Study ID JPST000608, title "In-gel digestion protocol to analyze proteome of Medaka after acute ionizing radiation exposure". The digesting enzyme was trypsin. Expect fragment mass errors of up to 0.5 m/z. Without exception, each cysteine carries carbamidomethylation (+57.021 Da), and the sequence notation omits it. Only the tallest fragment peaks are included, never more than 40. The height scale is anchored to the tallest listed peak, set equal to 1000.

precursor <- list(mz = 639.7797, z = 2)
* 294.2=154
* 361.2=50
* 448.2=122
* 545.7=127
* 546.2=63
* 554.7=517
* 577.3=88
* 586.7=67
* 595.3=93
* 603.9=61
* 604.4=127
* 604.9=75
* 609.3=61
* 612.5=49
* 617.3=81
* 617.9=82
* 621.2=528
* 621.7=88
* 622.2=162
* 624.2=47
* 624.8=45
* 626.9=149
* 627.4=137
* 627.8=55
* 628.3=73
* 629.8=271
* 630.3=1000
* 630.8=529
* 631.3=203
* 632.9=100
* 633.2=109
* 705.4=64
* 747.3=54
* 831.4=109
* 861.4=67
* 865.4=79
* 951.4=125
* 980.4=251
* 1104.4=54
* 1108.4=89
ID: AVQDCQESWR (confidence 99%)
Modifications: only the fixed ones
Calculated monoisotopic mass: 1277.5459 Da
Matched intensity: 43%
Bonds covered: 9 of 9
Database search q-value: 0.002
Neutral mass: 1277.545 Da
Identified fragments: 361.2 = y(2) | 448.2 = y(3) | 554.7 = y(8)^2 | 577.3 = y(4) | 595.3 = y(9)-H2O^2 | 604.4 = y(9)^2 | 630.3 = parent-H2O^2 | 705.4 = y(5) | 831.4 = b(7) | 865.4 = y(6) | 980.4 = y(7) | 1104.4 = b(9) | 1108.4 = y(8)